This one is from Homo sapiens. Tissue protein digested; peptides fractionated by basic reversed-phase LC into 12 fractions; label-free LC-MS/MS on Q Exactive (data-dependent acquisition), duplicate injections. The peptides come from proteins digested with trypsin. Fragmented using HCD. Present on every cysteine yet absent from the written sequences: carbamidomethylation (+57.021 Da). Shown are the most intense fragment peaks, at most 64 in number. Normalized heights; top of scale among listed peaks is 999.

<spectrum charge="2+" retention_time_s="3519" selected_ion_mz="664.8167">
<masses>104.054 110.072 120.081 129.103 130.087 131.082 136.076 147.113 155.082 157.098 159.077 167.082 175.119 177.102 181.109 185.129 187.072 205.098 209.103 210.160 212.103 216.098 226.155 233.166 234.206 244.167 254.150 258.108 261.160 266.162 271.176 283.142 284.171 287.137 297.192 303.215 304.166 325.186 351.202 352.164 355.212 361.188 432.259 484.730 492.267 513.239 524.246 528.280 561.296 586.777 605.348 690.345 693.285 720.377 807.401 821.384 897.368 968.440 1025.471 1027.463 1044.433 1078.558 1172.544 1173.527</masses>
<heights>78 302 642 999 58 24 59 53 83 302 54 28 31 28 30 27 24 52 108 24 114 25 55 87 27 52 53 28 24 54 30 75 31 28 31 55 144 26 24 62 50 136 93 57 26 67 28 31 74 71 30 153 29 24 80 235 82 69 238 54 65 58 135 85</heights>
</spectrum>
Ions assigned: 104.05 M immonium, 120.08 F immonium, 129.10 a1, 130.09 y1-NH3, 147.11 y1, 157.10 b1, 177.10 internal-FG-CO, 205.10 internal-FG, 303.22 y2, 304.17 b2, 352.16 internal-FGF, 361.19 b3, 432.26 y3, 484.73 y7++, 513.24 y8++, 561.30 y4, 586.78 y9++, 690.35 y5, 821.38 y6, 1025.47 y8, 1172.54 y9
Sequence: (+43.01)-IFGFMEEERK
Posterior probability: 99%
PTMs: carbamylation on the N-terminus
Chemical formula: C59H89N15O18S
Calculated monoisotopic mass: 1327.6231 Da
Mass error: -3.2 ppm
Share of listed intensity explained: 62%
Protein: Macrophage mannose receptor 1 (MRC1, P22897)
Location: 959-968
Neutral mass: 1327.619 Da
Order taken from the database: none